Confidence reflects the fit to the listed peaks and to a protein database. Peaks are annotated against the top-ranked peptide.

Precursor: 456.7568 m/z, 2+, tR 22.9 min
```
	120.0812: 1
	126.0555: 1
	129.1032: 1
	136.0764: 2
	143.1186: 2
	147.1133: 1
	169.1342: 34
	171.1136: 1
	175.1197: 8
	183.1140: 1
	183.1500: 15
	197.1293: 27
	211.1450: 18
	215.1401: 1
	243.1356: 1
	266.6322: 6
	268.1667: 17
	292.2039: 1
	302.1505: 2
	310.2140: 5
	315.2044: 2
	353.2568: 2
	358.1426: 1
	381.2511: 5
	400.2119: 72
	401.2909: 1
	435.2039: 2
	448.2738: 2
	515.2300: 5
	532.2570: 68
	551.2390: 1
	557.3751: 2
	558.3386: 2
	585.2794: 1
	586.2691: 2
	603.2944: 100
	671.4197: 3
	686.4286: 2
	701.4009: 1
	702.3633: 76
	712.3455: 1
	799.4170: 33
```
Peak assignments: 175.1197 [y1], 435.2039 [y3], 532.2570 [y4], 266.6322 [y4^2+], 603.2944 [y5], 302.1505 [y5^2+], 702.3633 [y6], 799.4170 [y7], 400.2119 [y7^2+], 211.1450 [b2], 310.2140 [b3], 381.2511 [b4], 515.2300 [y4-NH3], 585.2794 [y5-H2O], 586.2691 [y5-NH3], 292.2039 [b3-H2O], 183.1500 [a2], 353.2568 [a4], 143.1186 [int. VA-CO], 169.1342 [int. PV-CO], 171.1136 [int. VA], 197.1293 [int. PV], 268.1667 [int. PVA], 358.1426 [int. PME]
First choice: LPVAPMER (high, 99%)
Modifications: none
Calculated mass: 911.4899 Da
Precursor mass error: +10.0 ppm
Matched intensity: 95%
Backbone bonds with an ion: 6 of 7
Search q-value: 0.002
Organism: Methanococcus maripaludis
Precursor neutral mass: 911.499 Da
Cleavage: one end was not made by the enzyme
Stretches of unproven order: M6-E7

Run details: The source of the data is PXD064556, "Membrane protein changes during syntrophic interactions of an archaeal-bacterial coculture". Organisms in this study: Nitratidesulfovibrio vulgaris str. Hildenborough and Methanococcus maripaludis S2. Sample conditions: material: whole cells; medium: CCMA medium, anaerobic, 37 °C; time: stationary phase. The enzyme used for digestion was trypsin. Instrument: Orbitrap Exploris 480, HCD.